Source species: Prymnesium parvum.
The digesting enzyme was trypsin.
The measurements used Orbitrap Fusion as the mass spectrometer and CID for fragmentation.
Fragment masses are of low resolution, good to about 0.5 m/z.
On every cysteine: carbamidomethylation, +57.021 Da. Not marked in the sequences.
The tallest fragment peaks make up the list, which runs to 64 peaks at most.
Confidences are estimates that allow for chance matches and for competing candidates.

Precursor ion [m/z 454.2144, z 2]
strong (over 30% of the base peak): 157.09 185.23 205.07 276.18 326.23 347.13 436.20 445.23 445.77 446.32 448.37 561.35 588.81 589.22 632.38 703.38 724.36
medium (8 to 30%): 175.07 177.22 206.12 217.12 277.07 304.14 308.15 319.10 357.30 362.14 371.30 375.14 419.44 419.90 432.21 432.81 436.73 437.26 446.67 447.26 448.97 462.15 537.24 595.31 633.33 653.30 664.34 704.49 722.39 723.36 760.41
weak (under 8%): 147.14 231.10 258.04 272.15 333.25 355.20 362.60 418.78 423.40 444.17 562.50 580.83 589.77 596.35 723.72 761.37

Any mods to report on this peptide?
No, none to report.

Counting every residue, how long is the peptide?
The peptide is 9 residues long.

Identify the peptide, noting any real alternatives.
FGAADAAER
Est. probability: 99%
Could also be: none

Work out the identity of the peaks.
175.07 y1 | 304.14 y2 | 375.14 y3 | 446.32 y4 | 561.35 y5 | 632.38 y6 | 703.38 y7 | 760.41 y8 | 205.07 b2 | 276.18 b3 | 347.13 b4 | 462.15 b5 | 157.09 y1-H2O | 272.15 y5-H2O++ | 258.04 b3-H2O | 444.17 b5-H2O | 177.22 a2 | 445.23 precursor-H2O++ | 562.50 y5 13C | 633.33 y6 13C | 704.49 y7 13C | 761.37 y8 13C

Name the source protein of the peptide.
Nitroreductase domain-containing protein (AB1Y20_016430, A0AB34IF60), residues 320 to 328.

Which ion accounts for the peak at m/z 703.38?
The ion y7 accounts for m/z 703.38: the last 7 residues (AADAAER), charge 1+.

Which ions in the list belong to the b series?
b2, b3, b4 and b5.

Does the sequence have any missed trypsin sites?
No missed sites.